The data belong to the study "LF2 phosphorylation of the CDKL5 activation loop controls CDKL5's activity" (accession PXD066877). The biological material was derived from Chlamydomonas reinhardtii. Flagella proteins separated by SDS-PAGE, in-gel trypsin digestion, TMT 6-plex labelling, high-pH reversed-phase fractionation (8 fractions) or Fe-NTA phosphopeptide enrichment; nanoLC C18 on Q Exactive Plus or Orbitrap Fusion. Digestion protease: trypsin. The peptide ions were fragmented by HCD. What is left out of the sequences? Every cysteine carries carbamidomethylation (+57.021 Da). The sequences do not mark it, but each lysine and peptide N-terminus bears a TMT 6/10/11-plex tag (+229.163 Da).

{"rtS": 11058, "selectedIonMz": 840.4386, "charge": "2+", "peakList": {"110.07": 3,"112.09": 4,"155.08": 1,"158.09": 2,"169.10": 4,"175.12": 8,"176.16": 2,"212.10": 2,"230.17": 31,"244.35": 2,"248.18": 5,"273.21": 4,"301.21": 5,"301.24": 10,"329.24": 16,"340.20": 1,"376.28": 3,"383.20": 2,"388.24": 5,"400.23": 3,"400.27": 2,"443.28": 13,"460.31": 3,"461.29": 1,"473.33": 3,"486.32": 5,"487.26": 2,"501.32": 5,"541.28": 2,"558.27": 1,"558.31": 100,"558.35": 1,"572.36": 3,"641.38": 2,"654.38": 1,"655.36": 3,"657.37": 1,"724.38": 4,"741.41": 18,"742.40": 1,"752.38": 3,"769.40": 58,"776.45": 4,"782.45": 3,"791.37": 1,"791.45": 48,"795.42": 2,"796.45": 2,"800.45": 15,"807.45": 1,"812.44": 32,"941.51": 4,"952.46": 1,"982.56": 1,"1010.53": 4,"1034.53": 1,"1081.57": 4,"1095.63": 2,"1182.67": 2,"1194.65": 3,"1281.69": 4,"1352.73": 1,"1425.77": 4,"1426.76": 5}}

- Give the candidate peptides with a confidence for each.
  ASLAS[+79.9663]GGGLGLSPAGR (very strong, 99%)

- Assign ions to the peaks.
  112.09 is immonium R-NH3; 158.09 is y1-NH3; 175.12 is y1; 230.17 is tag ion; 273.21 is a1; 301.21 is b1; 383.20 is y4-NH3; 388.24 is b2; 400.23 is y4; 473.33 is a3; 487.26 is y5; 501.32 is b3; 572.36 is b4; 641.38 is b5-H3PO4; 657.37 is y7; 791.45 is p-H3PO4++; 812.44 is b8-H3PO4; 941.51 is y11; 982.56 is b10-H3PO4; 1010.53 is y12-H3PO4; 1081.57 is y13-H3PO4; 1095.63 is b11-H3PO4; 1182.67 is b12-H3PO4; 1194.65 is y14-H3PO4; 1281.69 is y15-H3PO4

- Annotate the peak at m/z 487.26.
  The signal at m/z 487.26 is annotated y5: the last 5 residues (SPAGR), charge 1+.

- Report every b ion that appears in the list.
  b1, b2, b3 and b4.

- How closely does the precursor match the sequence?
  Against the calculated m/z of 840.4376, the error is +1.2 ppm.

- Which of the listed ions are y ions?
  y1, y4, y5, y7 and y11.